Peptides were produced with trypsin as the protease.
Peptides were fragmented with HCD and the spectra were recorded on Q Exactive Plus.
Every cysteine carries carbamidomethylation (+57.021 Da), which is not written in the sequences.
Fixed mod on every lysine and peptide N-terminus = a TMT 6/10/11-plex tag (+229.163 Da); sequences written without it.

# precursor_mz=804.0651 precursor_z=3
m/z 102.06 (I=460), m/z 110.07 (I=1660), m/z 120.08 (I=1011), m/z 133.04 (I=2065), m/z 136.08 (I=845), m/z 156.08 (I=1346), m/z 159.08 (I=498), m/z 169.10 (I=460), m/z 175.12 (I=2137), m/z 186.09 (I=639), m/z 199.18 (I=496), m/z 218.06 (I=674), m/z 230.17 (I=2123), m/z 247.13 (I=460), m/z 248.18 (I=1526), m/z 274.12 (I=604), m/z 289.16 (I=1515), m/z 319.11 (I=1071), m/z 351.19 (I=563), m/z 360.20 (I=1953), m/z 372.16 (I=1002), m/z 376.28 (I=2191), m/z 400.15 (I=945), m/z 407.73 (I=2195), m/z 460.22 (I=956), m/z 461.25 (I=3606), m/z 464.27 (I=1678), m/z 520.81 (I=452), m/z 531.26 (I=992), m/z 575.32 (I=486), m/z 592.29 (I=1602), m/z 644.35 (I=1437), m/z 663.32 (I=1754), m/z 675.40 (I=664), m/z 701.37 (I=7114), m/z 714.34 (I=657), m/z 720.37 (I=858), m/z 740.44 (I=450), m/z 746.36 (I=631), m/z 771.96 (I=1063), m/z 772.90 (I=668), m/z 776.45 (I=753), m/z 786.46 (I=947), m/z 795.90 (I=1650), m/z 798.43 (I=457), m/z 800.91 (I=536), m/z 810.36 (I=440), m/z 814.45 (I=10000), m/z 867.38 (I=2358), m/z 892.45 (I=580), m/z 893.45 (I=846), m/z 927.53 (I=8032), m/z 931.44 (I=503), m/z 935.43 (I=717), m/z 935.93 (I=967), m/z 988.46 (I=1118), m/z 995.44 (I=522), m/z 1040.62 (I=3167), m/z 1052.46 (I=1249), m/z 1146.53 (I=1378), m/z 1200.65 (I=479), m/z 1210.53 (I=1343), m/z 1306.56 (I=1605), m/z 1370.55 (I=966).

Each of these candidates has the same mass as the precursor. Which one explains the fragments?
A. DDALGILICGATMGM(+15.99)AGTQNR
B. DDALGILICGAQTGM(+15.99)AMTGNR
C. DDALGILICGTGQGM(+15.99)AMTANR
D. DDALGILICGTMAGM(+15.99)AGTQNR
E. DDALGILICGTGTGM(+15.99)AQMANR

Select C (DDALGILICGTGQGM(+15.99)AMTANR).

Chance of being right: 99%
Labelled peaks: 133.04 -> immonium C(cam), 159.08 -> internal GT, 175.12 -> y1, 186.09 -> internal GQ, 218.06 -> internal CG, 230.17 -> cleaved tag, 274.12 -> internal IC, 289.16 -> y2, 319.11 -> internal CGT, 360.20 -> y3, 460.22 -> b2, 461.25 -> y4, 531.26 -> b3, 592.29 -> y5, 644.35 -> b4, 663.32 -> y6, 701.37 -> b5, 746.36 -> y7-CH4SO, 786.46 -> a6, 810.36 -> y7, 814.45 -> b6, 867.38 -> y8, 927.53 -> b7, 931.44 -> y9-CH4SO, 988.46 -> y10-CH4SO, 995.44 -> y9, 1040.62 -> b8, 1052.46 -> y10, 1146.53 -> y12-CH4SO, 1200.65 -> b9, 1210.53 -> y12, 1306.56 -> y13-CH4SO, 1370.55 -> y13